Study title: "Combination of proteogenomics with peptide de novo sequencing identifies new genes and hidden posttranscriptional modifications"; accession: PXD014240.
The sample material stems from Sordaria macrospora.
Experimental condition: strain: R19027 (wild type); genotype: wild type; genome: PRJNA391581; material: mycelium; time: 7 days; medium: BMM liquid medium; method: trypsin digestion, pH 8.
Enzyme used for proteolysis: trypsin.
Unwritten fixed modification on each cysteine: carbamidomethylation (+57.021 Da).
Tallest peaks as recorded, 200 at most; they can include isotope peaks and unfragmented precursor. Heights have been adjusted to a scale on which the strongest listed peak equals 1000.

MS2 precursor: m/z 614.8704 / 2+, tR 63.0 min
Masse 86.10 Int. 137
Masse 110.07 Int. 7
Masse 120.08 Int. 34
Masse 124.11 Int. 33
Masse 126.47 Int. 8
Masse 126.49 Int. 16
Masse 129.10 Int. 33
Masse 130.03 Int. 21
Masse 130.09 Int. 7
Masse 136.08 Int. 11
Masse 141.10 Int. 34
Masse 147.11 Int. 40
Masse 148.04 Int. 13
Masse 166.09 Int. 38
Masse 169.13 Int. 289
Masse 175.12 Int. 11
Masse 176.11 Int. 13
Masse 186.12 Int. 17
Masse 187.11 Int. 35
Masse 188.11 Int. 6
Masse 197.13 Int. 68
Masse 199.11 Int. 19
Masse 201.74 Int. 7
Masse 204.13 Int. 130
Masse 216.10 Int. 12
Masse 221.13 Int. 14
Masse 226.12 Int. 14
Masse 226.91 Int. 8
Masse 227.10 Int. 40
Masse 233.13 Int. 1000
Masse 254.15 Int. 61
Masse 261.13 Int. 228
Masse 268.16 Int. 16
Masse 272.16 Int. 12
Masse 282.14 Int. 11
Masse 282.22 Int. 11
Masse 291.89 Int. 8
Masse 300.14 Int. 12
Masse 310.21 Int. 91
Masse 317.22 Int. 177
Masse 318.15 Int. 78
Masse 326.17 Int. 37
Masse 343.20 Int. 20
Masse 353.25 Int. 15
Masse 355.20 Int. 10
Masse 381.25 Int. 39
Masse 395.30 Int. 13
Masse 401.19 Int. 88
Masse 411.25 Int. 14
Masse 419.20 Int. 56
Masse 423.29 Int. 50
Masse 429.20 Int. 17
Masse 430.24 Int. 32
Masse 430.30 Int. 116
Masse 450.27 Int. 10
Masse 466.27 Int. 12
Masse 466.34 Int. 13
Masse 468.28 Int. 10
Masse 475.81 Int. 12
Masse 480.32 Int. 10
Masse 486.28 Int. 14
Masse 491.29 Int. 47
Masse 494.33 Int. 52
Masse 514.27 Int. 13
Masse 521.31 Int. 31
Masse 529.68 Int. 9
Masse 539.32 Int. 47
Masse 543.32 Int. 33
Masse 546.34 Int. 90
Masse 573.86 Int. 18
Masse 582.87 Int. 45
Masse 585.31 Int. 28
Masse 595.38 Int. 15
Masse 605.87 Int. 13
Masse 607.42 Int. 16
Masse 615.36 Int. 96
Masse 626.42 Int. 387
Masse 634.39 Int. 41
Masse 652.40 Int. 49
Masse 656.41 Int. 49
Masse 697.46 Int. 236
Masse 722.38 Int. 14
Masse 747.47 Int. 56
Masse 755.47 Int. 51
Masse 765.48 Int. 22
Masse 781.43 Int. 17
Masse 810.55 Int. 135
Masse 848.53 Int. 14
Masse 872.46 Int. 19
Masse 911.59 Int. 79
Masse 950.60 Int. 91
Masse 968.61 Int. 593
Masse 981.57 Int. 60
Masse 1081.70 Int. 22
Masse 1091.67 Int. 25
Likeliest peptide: M[Oxidation]IGTLAPVILGK (confidence 0.99)
PTMs: oxidation on M1
Formula: C56H101N13O15S
Theoretical neutral mass: 1227.7261 Da
Error: +0.1 ppm
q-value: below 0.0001
Species: Sordaria macrospora
Labelled peaks: 147.11 (y1); 204.13 (y2); 317.22 (y3); 430.30 (y4); 626.42 (y6); 697.46 (y7); 810.55 (y8); 911.59 (y9); 968.61 (y10); 1081.70 (y11); 261.13 (b2); 318.15 (b3); 419.20 (b4); 129.10 (y1-H2O); 130.09 (y1-NH3); 186.12 (y2-H2O); 187.11 (y2-NH3); 950.60 (y10-H2O); 475.81 (y10-H2O++); 197.13 (b2-CH4SO); 254.15 (b3-CH4SO); 300.14 (b3-H2O); 355.20 (b4-CH4SO); 401.19 (b4-H2O); 514.27 (b5-H2O); 539.32 (b6-CH4SO); 585.31 (b6-H2O); 781.43 (b8-H2O); 848.53 (b9-CH4SO); 233.13 (a2); 582.87 (prec-CH4SO++); 605.87 (prec-H2O++); 268.16 (APV internal); 272.16 (IGT internal); 310.21 (PVI internal); 343.20 (GTLA internal); 381.25 (LAPV internal); 423.29 (PVIL internal); 86.10 (imm L/I); 188.11 (y2-NH3 isotope)
Probable second peptide in the scan: FTPEVLLSAPR, 2+, precursor 615.35. Ions: 175.12 (y1); 430.24 (y4); 543.32 (y5); 656.41 (y6); 981.57 (y9)